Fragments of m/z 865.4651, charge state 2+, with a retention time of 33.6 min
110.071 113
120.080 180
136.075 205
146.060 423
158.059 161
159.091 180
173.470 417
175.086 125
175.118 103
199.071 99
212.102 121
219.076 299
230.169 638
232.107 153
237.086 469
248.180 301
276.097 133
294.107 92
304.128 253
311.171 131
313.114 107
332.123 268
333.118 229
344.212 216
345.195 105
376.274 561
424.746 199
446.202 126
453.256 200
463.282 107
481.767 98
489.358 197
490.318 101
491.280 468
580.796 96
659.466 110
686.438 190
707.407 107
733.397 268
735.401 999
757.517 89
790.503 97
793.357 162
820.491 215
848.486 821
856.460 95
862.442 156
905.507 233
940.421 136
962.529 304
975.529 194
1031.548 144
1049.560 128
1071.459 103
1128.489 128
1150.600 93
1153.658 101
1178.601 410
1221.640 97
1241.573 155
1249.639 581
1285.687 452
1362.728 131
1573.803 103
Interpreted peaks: F immonium at 120.080 | tag ion at 230.169 | b1 at 345.195 | y1 at 376.274 | y2 at 489.358 | y4 at 659.466 | y5 at 790.503 | b5 at 793.357 | precursor-H2O^2 at 856.460 | b6 at 940.421 | b7 at 1071.459 | b8 at 1128.489 | y8 at 1153.658 | b9 at 1241.573
Leading candidate: [TMT6plex]-N[Deamidated]TMSEFMGLIK[TMT6plex] (75%)

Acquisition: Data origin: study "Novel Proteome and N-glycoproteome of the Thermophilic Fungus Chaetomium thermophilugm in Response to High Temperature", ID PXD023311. The sample material stems from Thermochaetoides thermophila. Experimental condition: strain: CGMCC 3.17990; material: mycelium; medium: CCM medium; time: 3 days growth; temperature: 30, 50 and 55 °C mixed in one TMT set; fraction: 9. Protein digestion was performed with trypsin. MS2 spectra: HCD, acquired on Q Exactive Plus.